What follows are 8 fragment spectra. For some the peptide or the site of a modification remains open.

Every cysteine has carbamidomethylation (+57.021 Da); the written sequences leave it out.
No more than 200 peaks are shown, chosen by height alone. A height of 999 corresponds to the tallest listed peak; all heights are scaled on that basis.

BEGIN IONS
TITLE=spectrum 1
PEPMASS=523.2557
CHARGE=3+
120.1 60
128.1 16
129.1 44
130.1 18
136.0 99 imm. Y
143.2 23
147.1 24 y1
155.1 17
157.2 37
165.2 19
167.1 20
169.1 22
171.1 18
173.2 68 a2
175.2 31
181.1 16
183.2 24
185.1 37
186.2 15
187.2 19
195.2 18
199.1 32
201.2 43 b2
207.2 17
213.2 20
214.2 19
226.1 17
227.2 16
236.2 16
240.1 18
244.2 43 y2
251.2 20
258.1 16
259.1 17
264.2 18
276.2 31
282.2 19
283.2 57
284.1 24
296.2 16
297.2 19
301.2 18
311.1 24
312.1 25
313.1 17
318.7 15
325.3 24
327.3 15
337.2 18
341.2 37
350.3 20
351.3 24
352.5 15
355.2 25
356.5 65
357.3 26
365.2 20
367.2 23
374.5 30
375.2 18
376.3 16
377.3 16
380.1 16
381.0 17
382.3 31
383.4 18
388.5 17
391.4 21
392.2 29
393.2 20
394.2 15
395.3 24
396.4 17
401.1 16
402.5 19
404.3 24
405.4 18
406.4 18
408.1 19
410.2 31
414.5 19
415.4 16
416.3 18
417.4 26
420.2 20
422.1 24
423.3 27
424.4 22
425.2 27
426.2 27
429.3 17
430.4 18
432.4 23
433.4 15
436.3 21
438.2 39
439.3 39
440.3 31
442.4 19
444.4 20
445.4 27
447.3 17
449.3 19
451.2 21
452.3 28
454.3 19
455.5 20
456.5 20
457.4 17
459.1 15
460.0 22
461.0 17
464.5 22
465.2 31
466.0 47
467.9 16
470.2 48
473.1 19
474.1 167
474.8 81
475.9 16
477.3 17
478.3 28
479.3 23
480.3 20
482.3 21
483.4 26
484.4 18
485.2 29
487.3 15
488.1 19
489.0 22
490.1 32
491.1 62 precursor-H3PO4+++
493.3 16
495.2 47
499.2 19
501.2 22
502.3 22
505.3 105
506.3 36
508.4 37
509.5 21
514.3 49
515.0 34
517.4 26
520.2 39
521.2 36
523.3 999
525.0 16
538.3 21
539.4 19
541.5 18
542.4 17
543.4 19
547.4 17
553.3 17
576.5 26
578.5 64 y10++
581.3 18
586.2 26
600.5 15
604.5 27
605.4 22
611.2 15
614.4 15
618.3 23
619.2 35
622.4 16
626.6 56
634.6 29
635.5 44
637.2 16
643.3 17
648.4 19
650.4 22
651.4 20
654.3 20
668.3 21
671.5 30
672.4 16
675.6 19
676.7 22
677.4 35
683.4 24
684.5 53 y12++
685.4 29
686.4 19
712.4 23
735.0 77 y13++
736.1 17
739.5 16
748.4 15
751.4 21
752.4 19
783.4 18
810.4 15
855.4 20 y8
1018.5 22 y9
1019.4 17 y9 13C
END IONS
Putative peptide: VTVLHYS[Phospho]GNVSSPK (45%); VTVLHYSGNVSS[Phospho]PK (35%); VTVLHY[Phospho]SGNVSSPK (15%); VTVLHYSGNVS[Phospho]SPK (5%)
The site of the modification is ambiguous.
From protein: Ankyrin-3 (ANK3, Q12955); Species: Homo sapiens; Precursor neutral mass: 1566.745 Da

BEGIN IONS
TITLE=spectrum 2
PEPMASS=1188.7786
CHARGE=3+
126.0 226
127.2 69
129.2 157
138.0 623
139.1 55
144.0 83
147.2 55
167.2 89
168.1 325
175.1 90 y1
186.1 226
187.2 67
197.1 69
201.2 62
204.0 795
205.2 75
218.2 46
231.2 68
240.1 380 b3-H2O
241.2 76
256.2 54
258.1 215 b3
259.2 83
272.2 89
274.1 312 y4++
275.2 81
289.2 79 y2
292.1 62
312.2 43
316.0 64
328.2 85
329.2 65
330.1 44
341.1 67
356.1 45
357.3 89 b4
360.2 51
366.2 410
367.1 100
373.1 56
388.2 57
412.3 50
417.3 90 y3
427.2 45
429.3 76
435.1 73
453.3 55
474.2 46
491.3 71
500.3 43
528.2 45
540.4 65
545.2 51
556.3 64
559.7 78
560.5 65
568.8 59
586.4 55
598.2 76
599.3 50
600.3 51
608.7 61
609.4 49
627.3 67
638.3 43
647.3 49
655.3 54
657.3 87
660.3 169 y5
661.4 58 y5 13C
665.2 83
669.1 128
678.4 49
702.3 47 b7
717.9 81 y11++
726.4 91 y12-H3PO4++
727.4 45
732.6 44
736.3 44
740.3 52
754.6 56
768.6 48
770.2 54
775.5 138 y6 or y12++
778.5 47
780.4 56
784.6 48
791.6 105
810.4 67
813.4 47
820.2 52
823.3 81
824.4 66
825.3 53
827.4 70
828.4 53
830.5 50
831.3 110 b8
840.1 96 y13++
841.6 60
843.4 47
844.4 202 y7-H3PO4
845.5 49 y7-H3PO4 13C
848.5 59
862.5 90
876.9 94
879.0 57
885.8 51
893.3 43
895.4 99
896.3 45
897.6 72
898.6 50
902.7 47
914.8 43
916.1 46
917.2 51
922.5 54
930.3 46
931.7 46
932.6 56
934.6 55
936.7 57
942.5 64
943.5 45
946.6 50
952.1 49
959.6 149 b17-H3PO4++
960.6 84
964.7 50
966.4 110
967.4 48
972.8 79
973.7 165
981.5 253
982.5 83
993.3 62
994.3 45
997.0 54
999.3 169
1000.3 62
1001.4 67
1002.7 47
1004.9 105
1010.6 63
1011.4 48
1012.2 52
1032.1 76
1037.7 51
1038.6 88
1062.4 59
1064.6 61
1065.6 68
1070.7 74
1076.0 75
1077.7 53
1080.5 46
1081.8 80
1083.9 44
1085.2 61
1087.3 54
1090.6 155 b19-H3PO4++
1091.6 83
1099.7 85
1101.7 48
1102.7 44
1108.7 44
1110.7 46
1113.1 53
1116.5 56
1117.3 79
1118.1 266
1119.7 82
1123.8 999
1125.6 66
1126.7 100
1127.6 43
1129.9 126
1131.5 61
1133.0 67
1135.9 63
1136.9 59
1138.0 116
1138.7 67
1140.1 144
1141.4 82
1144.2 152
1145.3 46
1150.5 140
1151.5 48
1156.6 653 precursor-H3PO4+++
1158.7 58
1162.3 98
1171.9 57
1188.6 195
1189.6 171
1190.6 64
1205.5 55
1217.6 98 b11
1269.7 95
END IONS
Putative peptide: GSIVDTEEEKEEEES[Phospho]DEDFAHHS[Phospho]DNEQNR (98%)
Chemical formula: C136H204N40O69P2; Explained intensity: 18%; Bonds covered: 12 of 28; From protein: WASH complex subunit 2A (WASHC2A, Q641Q2); Species: Homo sapiens; Precursor neutral mass: 3563.314 Da; Residues whose order the peaks leave open: G1-I3, D5-E7, E9-E11, E12-D16, E17-D18, F19-D24

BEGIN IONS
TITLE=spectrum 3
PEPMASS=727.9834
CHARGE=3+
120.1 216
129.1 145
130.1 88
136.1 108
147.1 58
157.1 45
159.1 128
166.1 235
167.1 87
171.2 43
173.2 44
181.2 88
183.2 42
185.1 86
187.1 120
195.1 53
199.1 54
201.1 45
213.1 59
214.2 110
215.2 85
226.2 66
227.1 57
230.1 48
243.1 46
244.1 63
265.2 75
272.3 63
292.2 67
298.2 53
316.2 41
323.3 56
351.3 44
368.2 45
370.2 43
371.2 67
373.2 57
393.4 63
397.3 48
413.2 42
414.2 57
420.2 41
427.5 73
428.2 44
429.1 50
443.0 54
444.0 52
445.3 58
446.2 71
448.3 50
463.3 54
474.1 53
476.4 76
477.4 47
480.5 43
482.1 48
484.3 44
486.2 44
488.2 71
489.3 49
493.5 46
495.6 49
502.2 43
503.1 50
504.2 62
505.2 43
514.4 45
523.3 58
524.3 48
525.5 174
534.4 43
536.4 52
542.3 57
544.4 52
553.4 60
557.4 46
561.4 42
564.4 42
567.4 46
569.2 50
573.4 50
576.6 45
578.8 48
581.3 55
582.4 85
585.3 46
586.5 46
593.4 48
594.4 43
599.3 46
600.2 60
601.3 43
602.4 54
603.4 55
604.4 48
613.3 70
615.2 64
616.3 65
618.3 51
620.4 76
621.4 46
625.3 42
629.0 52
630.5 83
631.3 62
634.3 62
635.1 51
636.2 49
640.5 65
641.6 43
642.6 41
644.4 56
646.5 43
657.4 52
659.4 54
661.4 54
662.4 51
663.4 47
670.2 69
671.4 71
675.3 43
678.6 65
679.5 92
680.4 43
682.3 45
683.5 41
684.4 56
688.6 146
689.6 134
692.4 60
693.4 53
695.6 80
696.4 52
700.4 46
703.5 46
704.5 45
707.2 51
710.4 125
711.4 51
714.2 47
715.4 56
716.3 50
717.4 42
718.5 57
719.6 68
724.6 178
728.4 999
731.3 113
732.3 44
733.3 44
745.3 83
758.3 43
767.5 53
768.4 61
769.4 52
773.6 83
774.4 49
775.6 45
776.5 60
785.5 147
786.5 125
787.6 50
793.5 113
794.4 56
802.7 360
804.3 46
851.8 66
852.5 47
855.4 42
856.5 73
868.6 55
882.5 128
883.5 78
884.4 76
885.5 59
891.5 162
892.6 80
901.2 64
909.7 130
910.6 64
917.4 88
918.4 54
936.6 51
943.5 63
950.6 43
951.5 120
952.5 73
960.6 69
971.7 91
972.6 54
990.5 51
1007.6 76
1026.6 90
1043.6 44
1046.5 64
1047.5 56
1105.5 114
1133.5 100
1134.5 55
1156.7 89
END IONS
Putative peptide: no confident match
Precursor neutral mass: 2180.928 Da

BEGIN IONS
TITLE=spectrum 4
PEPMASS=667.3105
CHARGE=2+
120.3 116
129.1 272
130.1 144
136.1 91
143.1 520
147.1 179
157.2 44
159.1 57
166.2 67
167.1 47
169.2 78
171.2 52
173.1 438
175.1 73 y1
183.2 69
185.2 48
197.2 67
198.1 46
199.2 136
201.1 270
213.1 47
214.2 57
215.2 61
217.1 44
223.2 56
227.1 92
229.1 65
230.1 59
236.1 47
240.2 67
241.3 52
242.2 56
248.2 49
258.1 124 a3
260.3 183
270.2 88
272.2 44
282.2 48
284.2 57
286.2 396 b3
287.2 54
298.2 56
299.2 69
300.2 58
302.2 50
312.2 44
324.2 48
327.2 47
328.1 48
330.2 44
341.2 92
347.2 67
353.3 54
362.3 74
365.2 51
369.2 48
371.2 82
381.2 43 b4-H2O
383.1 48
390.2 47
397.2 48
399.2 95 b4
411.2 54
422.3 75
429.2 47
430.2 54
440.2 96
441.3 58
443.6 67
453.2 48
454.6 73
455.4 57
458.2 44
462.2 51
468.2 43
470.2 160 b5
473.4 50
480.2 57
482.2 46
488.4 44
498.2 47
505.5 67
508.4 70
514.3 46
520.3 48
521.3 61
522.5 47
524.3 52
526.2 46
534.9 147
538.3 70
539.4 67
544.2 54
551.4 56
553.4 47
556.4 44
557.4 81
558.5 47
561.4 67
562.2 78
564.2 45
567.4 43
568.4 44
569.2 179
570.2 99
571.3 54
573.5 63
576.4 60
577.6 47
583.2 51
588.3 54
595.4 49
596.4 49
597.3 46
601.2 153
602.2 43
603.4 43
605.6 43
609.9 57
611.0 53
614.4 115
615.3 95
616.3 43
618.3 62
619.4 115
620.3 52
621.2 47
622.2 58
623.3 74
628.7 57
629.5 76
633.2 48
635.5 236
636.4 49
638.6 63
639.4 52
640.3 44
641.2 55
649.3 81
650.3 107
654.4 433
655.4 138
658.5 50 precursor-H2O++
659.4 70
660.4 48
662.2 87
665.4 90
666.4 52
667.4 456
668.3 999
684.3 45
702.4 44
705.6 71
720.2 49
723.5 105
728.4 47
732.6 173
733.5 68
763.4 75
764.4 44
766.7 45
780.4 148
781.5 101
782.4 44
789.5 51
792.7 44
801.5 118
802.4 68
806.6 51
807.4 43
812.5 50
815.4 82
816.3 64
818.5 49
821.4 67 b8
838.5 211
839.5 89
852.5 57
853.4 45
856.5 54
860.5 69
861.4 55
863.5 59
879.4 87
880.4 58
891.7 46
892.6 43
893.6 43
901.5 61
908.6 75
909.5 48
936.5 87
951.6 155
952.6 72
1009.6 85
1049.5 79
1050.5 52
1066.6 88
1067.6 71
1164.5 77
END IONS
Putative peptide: STPLAS[Phospho]PSPSPGR (40%); STPLASPSPS[Phospho]PGR (35%); STPLASPS[Phospho]PSPGR (10%)
The site of the modification is ambiguous.
From protein: Protein ELYS (AHCTF1, Q8WYP5); Species: Homo sapiens; Precursor neutral mass: 1332.606 Da

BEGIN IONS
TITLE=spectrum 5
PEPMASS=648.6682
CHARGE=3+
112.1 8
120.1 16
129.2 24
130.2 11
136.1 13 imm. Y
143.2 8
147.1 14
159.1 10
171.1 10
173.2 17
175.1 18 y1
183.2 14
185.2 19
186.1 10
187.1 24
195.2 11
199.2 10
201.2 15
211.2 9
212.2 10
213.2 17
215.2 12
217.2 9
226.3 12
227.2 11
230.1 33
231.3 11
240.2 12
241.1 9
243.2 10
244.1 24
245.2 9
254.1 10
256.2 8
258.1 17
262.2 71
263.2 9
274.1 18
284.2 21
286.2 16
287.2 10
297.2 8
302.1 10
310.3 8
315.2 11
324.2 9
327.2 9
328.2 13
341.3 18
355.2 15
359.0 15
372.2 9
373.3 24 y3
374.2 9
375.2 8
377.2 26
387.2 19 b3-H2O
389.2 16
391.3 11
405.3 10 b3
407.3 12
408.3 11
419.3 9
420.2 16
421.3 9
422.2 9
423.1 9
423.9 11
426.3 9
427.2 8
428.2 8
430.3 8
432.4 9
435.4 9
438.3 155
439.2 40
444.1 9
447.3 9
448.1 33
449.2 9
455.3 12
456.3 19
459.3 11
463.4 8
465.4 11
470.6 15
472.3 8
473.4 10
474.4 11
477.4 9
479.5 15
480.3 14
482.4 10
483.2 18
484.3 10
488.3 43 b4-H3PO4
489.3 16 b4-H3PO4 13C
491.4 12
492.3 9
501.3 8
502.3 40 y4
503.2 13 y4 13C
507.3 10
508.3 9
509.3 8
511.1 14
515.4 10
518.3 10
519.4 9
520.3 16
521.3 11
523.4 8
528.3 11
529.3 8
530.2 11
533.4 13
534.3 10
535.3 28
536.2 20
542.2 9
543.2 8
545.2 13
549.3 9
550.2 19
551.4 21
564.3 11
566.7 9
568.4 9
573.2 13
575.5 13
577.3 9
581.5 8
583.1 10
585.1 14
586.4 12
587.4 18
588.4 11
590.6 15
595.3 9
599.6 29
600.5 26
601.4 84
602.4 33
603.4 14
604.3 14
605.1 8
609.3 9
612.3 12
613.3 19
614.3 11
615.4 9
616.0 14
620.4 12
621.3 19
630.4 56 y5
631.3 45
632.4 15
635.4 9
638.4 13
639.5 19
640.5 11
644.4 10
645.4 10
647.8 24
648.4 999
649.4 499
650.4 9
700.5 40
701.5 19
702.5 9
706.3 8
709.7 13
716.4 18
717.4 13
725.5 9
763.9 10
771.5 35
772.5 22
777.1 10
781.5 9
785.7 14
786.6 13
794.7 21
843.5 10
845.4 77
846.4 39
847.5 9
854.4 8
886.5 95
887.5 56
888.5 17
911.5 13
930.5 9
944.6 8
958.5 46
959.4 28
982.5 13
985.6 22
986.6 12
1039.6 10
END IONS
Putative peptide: KYLT[Phospho]NVLDAESKEVVR (85%); KYLTNVLDAES[Phospho]KEVVR (5%); GHYTEGAELVDAVLDVVR picked at isotope +1 (5%)
Chemical formula: C82H139N22O30P; Explained intensity: 5%; Bonds covered: 5 of 15; Precursor neutral mass: 1942.983 Da; Residues whose order the peaks leave open: K1-L3, T4-S11

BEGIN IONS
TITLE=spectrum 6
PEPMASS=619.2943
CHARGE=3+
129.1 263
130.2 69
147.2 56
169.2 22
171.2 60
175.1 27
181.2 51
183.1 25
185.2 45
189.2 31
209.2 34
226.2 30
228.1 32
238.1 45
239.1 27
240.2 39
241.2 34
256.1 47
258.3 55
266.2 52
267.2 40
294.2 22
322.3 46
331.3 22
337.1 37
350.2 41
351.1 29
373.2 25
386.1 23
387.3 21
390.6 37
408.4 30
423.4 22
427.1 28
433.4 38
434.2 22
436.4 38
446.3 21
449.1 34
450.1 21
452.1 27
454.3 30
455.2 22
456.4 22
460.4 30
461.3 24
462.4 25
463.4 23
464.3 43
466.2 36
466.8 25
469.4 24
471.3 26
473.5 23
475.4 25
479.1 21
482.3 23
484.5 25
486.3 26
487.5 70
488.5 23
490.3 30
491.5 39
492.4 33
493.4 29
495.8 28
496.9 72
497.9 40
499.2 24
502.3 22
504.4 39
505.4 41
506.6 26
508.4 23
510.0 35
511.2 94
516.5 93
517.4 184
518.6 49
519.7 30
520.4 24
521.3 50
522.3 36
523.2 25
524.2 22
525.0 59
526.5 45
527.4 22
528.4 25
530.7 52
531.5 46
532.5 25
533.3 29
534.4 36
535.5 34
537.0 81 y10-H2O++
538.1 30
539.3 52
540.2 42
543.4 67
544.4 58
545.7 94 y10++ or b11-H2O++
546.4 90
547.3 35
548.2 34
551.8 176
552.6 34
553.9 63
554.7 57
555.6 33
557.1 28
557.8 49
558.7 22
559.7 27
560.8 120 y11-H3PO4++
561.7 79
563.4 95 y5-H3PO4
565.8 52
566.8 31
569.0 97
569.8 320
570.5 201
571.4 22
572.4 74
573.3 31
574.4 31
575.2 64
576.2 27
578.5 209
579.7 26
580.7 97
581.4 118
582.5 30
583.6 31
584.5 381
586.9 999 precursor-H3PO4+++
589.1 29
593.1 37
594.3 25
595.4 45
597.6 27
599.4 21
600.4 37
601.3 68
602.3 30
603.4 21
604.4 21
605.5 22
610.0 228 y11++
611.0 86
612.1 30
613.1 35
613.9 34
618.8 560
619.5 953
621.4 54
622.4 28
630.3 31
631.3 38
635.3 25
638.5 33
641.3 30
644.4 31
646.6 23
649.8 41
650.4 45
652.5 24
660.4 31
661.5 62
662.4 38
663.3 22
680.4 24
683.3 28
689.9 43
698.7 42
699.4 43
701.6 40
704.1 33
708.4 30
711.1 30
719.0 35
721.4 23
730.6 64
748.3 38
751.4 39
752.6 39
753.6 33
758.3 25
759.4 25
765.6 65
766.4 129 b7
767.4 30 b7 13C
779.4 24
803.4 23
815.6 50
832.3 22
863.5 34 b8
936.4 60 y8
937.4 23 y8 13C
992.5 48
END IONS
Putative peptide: KVAHSDKPGSTSTAS[Phospho]FR (65%); KVAHSDKPGSTS[Phospho]TASFR (20%); KVAHSDKPGSTST[Phospho]ASFR (10%)
The site of the modification is ambiguous.
From protein: Vesicle-associated membrane protein-associated protein A (VAPA, Q9P0L0); Species: Homo sapiens; Precursor neutral mass: 1854.861 Da

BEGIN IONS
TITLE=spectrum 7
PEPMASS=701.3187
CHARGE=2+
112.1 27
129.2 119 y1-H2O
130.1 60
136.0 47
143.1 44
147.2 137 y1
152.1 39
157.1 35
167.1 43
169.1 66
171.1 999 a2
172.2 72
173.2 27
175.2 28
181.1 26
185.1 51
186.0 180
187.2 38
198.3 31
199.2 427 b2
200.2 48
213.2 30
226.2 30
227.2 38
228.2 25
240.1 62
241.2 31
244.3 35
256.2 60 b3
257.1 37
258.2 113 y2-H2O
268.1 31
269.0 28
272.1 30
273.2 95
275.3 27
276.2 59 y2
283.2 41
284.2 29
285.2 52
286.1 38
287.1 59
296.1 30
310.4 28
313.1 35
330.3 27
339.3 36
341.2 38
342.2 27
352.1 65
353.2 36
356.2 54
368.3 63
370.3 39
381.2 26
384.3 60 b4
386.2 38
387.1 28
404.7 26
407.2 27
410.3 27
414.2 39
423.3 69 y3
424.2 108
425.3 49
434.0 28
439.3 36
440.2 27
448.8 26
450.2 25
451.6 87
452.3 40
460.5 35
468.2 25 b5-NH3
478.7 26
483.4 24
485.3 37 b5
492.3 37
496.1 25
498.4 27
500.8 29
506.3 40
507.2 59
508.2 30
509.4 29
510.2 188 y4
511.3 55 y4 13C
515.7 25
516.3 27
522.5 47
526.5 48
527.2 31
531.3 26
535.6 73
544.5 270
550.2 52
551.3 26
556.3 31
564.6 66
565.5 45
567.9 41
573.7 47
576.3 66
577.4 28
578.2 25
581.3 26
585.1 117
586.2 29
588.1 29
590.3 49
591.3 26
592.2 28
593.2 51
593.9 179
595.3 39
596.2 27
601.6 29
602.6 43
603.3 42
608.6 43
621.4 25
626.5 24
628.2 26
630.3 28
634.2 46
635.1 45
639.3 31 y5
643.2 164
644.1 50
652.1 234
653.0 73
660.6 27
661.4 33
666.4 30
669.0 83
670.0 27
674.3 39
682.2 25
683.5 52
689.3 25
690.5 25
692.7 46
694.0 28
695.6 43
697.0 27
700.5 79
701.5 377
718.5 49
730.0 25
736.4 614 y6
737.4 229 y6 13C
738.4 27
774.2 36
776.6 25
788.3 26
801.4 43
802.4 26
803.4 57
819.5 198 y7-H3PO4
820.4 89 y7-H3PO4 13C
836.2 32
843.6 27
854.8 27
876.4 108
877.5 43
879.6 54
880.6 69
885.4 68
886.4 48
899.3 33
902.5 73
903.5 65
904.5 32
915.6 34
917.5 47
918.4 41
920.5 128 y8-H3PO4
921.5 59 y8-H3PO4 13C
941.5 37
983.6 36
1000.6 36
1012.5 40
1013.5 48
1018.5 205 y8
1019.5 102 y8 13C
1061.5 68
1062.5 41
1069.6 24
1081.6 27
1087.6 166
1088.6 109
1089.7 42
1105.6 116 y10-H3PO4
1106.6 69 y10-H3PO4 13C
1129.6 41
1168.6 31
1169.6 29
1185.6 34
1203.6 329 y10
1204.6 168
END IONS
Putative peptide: VVGQTT[Phospho]PESFEK (95%); VVGQT[Phospho]TPESFEK (5%)
The site of the modification is ambiguous.
Chemical formula: C58H93N14O24P; Explained intensity: 35%; Bonds covered: 10 of 11; From protein: A-kinase anchor protein 12 (AKAP12, Q02952); Species: Homo sapiens; Precursor neutral mass: 1400.623 Da; Residues whose order the peaks leave open: none

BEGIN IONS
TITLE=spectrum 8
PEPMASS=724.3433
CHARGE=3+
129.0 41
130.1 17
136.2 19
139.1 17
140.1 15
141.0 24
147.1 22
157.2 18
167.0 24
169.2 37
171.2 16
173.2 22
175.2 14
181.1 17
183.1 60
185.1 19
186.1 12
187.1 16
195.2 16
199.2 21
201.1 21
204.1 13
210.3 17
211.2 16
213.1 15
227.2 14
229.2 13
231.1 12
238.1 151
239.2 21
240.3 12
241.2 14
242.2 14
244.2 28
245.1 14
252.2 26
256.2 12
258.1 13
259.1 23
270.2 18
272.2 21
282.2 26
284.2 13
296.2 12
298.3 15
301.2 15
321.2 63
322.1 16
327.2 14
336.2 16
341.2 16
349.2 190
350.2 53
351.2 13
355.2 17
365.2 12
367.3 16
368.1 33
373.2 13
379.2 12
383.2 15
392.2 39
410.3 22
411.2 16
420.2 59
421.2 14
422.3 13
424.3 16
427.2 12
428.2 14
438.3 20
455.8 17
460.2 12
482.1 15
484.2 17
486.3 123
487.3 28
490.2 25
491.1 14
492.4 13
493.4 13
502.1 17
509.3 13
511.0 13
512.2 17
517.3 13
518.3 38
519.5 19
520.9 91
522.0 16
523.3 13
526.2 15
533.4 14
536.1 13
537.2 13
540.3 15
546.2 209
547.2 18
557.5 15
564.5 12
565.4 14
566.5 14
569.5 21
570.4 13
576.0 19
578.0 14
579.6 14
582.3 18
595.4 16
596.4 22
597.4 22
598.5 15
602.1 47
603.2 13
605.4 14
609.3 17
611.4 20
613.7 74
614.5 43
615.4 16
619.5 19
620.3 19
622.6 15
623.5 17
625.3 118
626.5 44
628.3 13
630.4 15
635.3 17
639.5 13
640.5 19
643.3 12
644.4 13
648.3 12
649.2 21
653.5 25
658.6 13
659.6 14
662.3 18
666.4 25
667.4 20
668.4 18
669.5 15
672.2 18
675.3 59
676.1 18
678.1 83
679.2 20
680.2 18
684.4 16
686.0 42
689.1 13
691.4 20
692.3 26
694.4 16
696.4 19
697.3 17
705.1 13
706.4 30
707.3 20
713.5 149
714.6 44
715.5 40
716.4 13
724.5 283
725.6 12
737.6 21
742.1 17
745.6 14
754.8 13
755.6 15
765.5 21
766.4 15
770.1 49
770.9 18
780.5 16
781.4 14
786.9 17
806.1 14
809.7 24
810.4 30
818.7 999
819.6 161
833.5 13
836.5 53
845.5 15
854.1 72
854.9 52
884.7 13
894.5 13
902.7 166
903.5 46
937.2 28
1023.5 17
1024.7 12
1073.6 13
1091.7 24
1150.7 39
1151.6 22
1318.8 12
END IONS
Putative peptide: not identified
Precursor neutral mass: 2170.008 Da

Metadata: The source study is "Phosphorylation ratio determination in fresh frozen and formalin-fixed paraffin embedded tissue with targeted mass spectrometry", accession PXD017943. Sample origin: Homo sapiens. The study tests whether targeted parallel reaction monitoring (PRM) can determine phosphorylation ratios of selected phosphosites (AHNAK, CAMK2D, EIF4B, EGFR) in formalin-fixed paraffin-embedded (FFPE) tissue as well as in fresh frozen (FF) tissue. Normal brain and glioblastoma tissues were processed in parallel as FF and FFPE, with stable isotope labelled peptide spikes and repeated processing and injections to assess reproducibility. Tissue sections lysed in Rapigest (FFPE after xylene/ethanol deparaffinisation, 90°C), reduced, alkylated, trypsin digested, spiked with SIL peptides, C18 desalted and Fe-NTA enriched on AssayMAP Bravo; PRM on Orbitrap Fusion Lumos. Run on Orbitrap Fusion Lumos. Low-resolution MS/MS; allow 0.5 m/z on fragment masses.